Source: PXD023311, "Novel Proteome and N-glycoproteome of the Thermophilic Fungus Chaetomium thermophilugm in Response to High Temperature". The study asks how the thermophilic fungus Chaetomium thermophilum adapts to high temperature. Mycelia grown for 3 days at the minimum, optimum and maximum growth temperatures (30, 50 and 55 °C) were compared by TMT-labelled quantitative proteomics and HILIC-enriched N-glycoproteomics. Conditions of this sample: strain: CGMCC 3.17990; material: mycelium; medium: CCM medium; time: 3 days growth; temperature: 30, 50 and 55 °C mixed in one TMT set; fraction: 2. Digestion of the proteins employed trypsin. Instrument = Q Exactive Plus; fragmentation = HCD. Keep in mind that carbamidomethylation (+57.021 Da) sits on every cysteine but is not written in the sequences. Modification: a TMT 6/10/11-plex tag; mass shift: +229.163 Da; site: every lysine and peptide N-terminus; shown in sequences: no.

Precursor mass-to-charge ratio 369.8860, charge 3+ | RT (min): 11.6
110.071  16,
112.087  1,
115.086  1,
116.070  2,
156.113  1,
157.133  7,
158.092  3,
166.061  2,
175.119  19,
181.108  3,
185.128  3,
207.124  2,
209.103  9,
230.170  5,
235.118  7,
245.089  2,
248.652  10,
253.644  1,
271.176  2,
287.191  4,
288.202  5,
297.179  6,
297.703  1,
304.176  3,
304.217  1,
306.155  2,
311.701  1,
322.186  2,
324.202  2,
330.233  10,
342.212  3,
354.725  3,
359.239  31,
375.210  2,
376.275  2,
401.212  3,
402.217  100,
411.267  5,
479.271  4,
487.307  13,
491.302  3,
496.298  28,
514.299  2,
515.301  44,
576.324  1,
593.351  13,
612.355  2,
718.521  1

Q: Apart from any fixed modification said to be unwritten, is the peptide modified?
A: No modification to report.

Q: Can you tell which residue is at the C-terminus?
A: Arginine, symbol R.

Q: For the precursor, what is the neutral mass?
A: 1106.636 Da, from (m/z − 1.00728) × 3.

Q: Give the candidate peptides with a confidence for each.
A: GDLPHAIR
Confidence: confident

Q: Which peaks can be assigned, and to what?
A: 110.071 (imm H), 112.087 (imm R-NH3), 157.133 (internal AI-CO), 158.092 (y1-NH3), 175.119 (y1), 181.108 (internal HA-CO), 185.128 (internal AI), 207.124 (internal PH-CO), 209.103 (internal HA), 230.170 (intact tag), 235.118 (internal PH), 248.652 (y4 2+), 271.176 (y2-NH3), 287.191 (b1), 288.202 (y2), 297.179 (y5 2+), 306.155 (internal PHA), 322.186 (internal HAI), 342.212 (y3-NH3), 359.239 (y3), 375.210 (b5 2+), 402.217 (b2), 479.271 (y4-NH3), 487.307 (a3), 496.298 (y4), 515.301 (b3), 576.324 (y5-NH3), 593.351 (y5), 612.355 (b4)

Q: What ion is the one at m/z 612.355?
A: The peak at m/z 612.355 belongs to b4, i.e. the first 4 residues (GDLP), charge 1+.